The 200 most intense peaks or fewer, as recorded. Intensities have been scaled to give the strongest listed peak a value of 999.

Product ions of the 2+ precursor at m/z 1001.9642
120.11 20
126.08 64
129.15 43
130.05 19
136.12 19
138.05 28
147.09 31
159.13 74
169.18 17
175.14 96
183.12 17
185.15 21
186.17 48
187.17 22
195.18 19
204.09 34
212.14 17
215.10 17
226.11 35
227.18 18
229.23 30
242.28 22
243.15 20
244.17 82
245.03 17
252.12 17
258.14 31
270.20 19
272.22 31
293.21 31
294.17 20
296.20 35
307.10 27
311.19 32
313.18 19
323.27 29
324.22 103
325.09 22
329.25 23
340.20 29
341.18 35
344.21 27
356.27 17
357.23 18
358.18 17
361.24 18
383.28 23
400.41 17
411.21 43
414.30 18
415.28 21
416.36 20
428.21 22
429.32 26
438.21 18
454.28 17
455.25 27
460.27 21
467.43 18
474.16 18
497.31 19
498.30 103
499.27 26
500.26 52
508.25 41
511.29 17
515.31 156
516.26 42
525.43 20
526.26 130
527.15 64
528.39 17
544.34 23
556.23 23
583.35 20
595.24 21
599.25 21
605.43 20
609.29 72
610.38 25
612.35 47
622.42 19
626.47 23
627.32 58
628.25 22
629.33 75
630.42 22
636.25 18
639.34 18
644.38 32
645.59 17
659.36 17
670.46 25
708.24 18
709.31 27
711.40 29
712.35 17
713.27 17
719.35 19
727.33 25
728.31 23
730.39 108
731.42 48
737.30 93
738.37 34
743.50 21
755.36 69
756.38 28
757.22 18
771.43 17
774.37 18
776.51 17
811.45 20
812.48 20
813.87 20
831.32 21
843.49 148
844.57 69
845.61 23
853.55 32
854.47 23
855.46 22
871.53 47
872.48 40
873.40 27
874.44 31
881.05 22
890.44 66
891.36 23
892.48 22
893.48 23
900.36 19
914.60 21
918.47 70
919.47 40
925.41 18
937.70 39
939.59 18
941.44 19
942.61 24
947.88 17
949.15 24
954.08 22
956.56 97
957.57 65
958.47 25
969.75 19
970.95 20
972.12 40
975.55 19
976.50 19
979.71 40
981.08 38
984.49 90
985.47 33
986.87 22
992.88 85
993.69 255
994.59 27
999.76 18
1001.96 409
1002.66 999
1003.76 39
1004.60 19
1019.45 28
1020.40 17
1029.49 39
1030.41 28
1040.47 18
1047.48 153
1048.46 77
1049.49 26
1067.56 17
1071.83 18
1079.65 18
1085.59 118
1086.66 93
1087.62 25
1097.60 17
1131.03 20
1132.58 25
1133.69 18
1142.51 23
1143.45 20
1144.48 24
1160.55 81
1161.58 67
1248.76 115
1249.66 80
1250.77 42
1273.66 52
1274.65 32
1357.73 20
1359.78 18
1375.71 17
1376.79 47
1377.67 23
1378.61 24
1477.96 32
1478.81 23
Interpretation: [Carbamidomethyl]-EHSDTQYEILTNPGWR (low) / EH[Carbamidomethyl]SDTQYEILTNPGWR (very low)
Fragment assignments under the best match: 136.12: Imm-Y, 175.14: y1, 296.20: a2, 324.22: b2, 344.21: y2-NH3, 361.24: y2, 383.28: a3, 411.21: b3, 497.31: y4-H2O, 498.30: y4-NH3 or a4, 508.25: b4-H2O, 515.31: y4, 516.26: y4 13C, 526.26: b4, 599.25: a5, 609.29: b5-H2O, 610.38: b5-H2O 13C, 612.35: y5-NH3, 627.32: b5, 628.25: b5 13C, 629.33: y5, 630.42: y5 13C, 727.33: a6, 730.39: y6, 731.42: y6 13C, 737.30: b6-H2O, 755.36: b6, 756.38: b6 13C, 843.49: y7, 844.57: y7 13C, 890.44: a7, 900.36: b7-H2O, 918.47: b7, 919.47: b7 13C, 939.59: y8-NH3, 956.56: y8, 957.57: y8 13C, 992.88: p-H2O^2+, 1047.48: b8, 1048.46: b8 13C, 1067.56: y9-H2O, 1085.59: y9, 1086.66: y9 13C, 1142.51: b9-H2O, 1160.55: b9, 1161.58: b9 13C, 1248.76: y10, 1249.66: y10 13C, 1273.66: b10, 1274.65: b10 13C, 1359.78: y11-NH3, 1376.79: y11, 1377.67: y11 13C

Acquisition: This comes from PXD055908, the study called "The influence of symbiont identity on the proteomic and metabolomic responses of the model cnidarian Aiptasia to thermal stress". Taxon: Exaiptasia diaphana. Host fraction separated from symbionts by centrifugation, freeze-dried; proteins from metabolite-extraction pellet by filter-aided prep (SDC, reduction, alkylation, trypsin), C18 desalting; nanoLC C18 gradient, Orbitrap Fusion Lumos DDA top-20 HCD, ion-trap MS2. The sample: material: host tissue fraction (symbionts removed). Protease used: trypsin. The mass spectrometer used was Orbitrap Fusion Lumos, with HCD as the fragmentation method. Fragment masses are of low resolution, good to about 0.5 m/z.